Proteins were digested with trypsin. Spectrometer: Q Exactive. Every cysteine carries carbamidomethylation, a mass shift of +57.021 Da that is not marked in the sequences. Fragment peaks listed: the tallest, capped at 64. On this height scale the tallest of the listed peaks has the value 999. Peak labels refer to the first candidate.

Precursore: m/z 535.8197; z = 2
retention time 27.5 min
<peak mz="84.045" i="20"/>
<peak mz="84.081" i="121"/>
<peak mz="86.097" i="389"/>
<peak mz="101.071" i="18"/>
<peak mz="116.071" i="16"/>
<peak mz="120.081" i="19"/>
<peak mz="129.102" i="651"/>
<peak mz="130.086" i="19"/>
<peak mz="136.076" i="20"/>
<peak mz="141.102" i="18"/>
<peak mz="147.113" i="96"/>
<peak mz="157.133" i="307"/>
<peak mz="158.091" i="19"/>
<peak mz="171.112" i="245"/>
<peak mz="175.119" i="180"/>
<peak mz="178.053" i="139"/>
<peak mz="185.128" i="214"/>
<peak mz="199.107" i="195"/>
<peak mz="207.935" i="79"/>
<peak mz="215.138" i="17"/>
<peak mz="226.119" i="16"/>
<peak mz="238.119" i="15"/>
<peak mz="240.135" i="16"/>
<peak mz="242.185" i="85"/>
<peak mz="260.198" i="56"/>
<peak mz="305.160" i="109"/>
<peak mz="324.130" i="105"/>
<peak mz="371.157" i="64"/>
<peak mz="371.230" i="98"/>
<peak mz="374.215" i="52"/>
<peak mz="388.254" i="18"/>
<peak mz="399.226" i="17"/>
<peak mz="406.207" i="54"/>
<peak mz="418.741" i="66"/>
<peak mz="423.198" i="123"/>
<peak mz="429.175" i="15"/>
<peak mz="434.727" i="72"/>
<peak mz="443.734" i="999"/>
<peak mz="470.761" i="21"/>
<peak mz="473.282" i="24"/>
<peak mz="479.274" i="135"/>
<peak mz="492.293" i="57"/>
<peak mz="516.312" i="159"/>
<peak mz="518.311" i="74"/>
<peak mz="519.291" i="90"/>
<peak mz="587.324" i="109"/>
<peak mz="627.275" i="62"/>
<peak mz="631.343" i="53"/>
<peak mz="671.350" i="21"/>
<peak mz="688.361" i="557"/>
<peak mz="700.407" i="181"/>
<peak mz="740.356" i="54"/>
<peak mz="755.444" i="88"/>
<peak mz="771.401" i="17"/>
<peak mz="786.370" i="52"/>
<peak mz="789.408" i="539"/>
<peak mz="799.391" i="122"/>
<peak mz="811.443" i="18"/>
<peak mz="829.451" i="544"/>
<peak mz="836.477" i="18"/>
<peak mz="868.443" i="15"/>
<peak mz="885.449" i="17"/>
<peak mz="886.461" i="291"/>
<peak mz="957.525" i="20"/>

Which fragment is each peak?
- 175.119: y1
- 374.215: y3
- 473.282: y4
- 587.324: y5
- 700.407: y6
- 829.451: y7
- 479.274: y8²⁺
- 242.185: b2
- 371.230: b3
- 158.091: y1-NH3
- 811.443: y7-H2O
- 470.761: y8-NH3²⁺
- 84.045: imm(E-H2O)
- 84.081: imm(K-NH3)
- 86.097: imm(L/I)
- 101.071: imm(Q)

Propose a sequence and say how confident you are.
LKELNVAQR
Certainty: 99%
Looks chimeric with: LAPTGDGAQIK, 2+, precursor 535.80. Ions: y1 147.113, b2 185.128, y2 260.198, y3 388.254, y5 516.312, y6 631.343, y7 688.361, y8 789.408, y9 886.461